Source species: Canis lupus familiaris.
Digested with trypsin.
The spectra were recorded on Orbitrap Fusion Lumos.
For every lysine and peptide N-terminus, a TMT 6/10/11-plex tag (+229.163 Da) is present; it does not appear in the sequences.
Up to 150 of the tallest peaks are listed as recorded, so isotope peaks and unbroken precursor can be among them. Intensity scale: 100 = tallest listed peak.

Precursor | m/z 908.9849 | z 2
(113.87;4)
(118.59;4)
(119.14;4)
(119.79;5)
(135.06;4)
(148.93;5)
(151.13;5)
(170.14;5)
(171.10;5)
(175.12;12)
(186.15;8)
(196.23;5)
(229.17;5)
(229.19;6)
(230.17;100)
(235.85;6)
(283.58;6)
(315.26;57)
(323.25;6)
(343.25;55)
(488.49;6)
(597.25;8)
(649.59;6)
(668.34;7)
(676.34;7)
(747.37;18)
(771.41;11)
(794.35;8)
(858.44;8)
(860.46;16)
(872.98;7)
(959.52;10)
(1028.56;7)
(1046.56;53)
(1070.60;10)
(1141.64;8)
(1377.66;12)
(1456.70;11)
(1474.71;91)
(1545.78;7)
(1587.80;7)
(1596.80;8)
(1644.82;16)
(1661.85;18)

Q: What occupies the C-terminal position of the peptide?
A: That is arginine (R).

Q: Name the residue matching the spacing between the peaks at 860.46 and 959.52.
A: The gap comes to 99.06. The residue that fits is valine (V), residue mass 99.07.

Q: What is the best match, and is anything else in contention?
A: LPSEDSVLAGSQGATR, confident

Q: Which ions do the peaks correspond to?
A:
| m/z | ion |
|---|---|
| 175.12 | y1 |
| 230.17 | tag ion |
| 315.26 | a1 |
| 343.25 | b1 |
| 676.34 | y7 |
| 747.37 | y8 |
| 771.41 | b5 |
| 858.44 | b6 |
| 860.46 | y9 |
| 959.52 | y10 |
| 1028.56 | y11-H2O |
| 1046.56 | y11 |
| 1070.60 | b8 |
| 1141.64 | b9 |
| 1377.66 | y14 |
| 1456.70 | y15-H2O |
| 1474.71 | y15 |

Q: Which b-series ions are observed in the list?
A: b1, b5, b6, b8 and b9.

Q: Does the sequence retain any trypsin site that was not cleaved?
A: The peptide contains none.

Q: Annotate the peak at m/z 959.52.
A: For m/z 959.52, the assignment is y10: the last 10 residues (VLAGSQGATR), charge 1+.

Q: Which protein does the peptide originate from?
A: Nucleolar complex associated 4 homolog (NOC4L, A0A8P0N8V7), residues 217 to 232.